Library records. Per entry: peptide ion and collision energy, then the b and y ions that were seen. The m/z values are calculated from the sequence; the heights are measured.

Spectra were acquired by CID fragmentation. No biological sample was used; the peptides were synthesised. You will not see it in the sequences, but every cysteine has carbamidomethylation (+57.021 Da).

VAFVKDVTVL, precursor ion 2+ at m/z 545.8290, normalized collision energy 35
* 991.582	5 [y9]
* 959.556	67 [b9]
* 920.545	49 [y8]
* 860.488	63 [b8]
* 773.477	24 [y7]
* 759.440	23 [b7]
* 674.408	27 [y6]
* 660.372	6 [b6]
* 496.295	17 [y9^2]
* 480.282	100 [b9^2]
* 460.776	46 [y8^2]
* 431.286	8 [y4]
* 430.747	17 [b8^2]
* 417.250	33 [b4]
* 387.242	4 [y7^2]
* 380.224	3 [b7^2]
* 332.218	14 [y3]
* 330.689	2 [b6^2]
* 318.181	14 [b3]
* 273.176	9 [b5^2]
* 231.170	29 [y2]
* 171.113	7 [b2]

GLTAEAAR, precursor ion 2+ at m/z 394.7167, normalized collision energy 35
* 618.321	100 [y6]
* 517.273	38 [y5]
* 446.236	38 [y4]
* 343.198	12 [b4]
* 317.193	25 [y3]
* 309.664	62 [y6^2]
* 272.160	25 [b3]
* 171.113	25 [b2]

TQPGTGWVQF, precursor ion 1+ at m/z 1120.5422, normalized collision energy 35
* 955.463	6 [b9]
* 891.436	100 [y8]
* 827.405	8 [b8]
* 728.336	3 [b7]

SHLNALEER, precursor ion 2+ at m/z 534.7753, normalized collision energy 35
* 894.432	6 [b8]
* 844.452	100 [y7]
* 765.389	21 [b7]
* 731.368	77 [y6]
* 636.346	11 [b6]
* 617.325	20 [y5]
* 546.288	17 [y4]
* 523.262	15 [b5]
* 491.259	23 [y8^2]
* 452.225	33 [b4]
* 433.204	14 [y3]
* 422.730	3 [y7^2]
* 338.182	57 [b3]
* 304.162	31 [y2]
* 273.648	6 [y4^2]
* 225.098	69 [b2]
* 175.119	5 [y1]

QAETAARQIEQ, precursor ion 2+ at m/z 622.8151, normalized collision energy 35
* 1116.564	9 [y10]
* 1098.554	94 [b10]
* 1045.527	6 [y9]
* 969.511	100 [b9]
* 916.485	18 [y8]
* 856.427	9 [b8]
* 815.437	15 [y7]
* 744.400	67 [y6]
* 728.369	18 [b7]
* 673.363	30 [y5]
* 572.267	15 [b6]
* 558.786	27 [y10^2]
* 549.781	73 [b10^2]
* 523.267	6 [y9^2]
* 517.262	48 [y4]
* 501.230	18 [b5]
* 485.259	6 [b9^2]
* 458.746	21 [y8^2]
* 430.193	12 [b4]
* 408.222	6 [y7^2]
* 364.688	6 [b7^2]
* 276.119	39 [y2]
* 200.103	9 [b2]

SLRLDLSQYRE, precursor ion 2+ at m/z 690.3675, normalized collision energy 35
* 1076.573	12 [b9]
* 1023.511	24 [y8]
* 913.510	22 [b8]
* 910.427	22 [y7]
* 795.400	100 [y6]
* 785.452	7 [b7]
* 698.420	8 [b6]
* 682.315	25 [y5]
* 646.852	7 [y10^2]
* 616.841	43 [b10^2]
* 595.283	6 [y4]
* 590.309	7 [y9^2]
* 585.336	99 [b5]
* 538.790	8 [b9^2]
* 470.309	3 [b4]
* 467.225	6 [y3]
* 357.224	10 [b3]
* 304.162	3 [y2]

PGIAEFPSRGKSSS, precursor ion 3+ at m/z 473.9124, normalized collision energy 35
* 1081.527	1 [y10]
* 952.485	5 [y9]
* 805.416	24 [y8]
* 708.363	4 [y7]
* 661.839	100 [y13^2]
* 657.844	2 [b13^2]
* 633.328	50 [y12^2]
* 615.314	9 [b6]
* 614.328	6 [b12^2]
* 576.786	93 [y11^2]
* 570.812	6 [b11^2]
* 541.267	21 [y10^2]
* 478.253	1 [b9^2]
* 476.746	7 [y9^2]
* 468.245	7 [b5]
* 465.230	3 [y5]
* 403.212	16 [y8^2]
* 339.203	9 [b4]
* 311.169	5 [y6^2]
* 268.166	18 [b3]
* 233.119	2 [y5^2]
* 193.082	1 [y2]
* 155.081	21 [b2]

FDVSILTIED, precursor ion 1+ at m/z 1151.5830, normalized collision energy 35
* 1018.546	54 [b9]
* 1004.515	9 [y9]
* 889.488	100 [y8]
* 790.419	14 [y7]
* 776.419	43 [b7]
* 703.387	6 [y6]
* 675.371	34 [b6]
* 590.303	17 [y5]
* 562.287	9 [b5]
* 477.219	9 [y4]
* 362.171	14 [b3]

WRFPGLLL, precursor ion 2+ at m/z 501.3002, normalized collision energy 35
* 870.498	14 [b7]
* 757.414	20 [b6]
* 659.413	3 [y6]
* 512.344	3 [y5]
* 490.256	3 [b3]
* 435.753	100 [b7^2]
* 379.211	3 [b6^2]
* 343.188	3 [b2]
* 245.186	9 [y2]